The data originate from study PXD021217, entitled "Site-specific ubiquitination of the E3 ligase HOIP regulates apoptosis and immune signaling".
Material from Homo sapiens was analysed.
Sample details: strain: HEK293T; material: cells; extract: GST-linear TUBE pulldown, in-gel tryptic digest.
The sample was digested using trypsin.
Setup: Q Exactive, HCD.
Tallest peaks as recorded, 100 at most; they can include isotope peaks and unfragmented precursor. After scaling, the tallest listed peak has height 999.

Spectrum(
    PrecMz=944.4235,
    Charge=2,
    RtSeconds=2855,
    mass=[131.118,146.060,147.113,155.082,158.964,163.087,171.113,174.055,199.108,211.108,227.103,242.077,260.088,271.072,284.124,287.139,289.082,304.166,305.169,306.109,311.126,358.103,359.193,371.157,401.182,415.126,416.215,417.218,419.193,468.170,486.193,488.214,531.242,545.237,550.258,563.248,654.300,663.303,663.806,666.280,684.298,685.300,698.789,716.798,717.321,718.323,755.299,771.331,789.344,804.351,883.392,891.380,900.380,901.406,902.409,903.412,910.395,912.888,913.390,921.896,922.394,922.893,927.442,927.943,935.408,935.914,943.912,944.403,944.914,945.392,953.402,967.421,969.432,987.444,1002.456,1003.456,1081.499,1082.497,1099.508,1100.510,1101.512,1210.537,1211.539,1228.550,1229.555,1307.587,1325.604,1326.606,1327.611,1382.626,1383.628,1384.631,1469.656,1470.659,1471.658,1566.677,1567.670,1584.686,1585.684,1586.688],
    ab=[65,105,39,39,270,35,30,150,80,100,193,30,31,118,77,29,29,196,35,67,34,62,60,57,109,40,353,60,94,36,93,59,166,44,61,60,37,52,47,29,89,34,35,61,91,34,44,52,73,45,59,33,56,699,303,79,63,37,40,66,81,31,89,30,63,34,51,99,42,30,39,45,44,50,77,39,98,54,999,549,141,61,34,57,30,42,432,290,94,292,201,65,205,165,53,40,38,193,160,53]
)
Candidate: LW[+3.9949]DSGPEPTPSWDGPDK (good)
Explained intensity: 78% | Protein: E3 ubiquitin-protein ligase RNF31 (RNF31, Q96EP0) | Protein positions: 624-640 | Residues the ladder does not order: L1-W2, P15-D16
Explained peaks: y1 (147.11) | y3 (359.19) | y4 (416.22) | y5 (531.24) | y6 (717.32) | y7 (804.35) | y8 (901.41) | y9 (1002.46) | y10 (1099.51) | y10++ (550.26) | y11 (1228.55) | y12 (1325.60) | y12++ (663.30) | y13 (1382.63) | y14 (1469.66) | y15 (1584.69) | b2 (304.17) | b3 (419.19) | b5 (563.25) | b7 (789.34) | b9 (987.44) | y8-H2O (883.39) | y10-H2O (1081.50) | y11-H2O (1210.54) | y12-H2O (1307.59) | y12-H2O++ (654.30) | y15-H2O (1566.68) | b3-H2O (401.18) | b4-H2O (488.21) | b5-H2O (545.24) | b7-H2O (771.33) | b9-H2O (969.43) | internal-GP (155.08) | internal-PT-CO (171.11) | internal-PT (199.11) | internal-PE (227.10) | internal-DSG-H2O (242.08) | internal-DSG (260.09) | internal-GPE (284.12) | internal-W[+3.9949]D (306.11) | internal-SGPE (371.16) | internal-PTPSWD (684.30) | b2 13C (305.17) | y4 13C (417.22) | y12++ 13C (663.81) | internal-PTPSWD 13C (685.30) | y6 13C (718.32) | y8 13C (902.41) | y8 13C2 (903.41) | y9 13C (1003.46) | y10-H2O 13C (1082.50) | y10 13C (1100.51) | y10 13C2 (1101.51) | y11-H2O 13C (1211.54) | y11 13C (1229.56) | y12 13C (1326.61) | y12 13C2 (1327.61) | y13 13C (1383.63) | y13 13C2 (1384.63) | y14 13C (1470.66) | y14 13C2 (1471.66) | y15-H2O 13C (1567.67) | y15 13C (1585.68) | y15 13C2 (1586.69)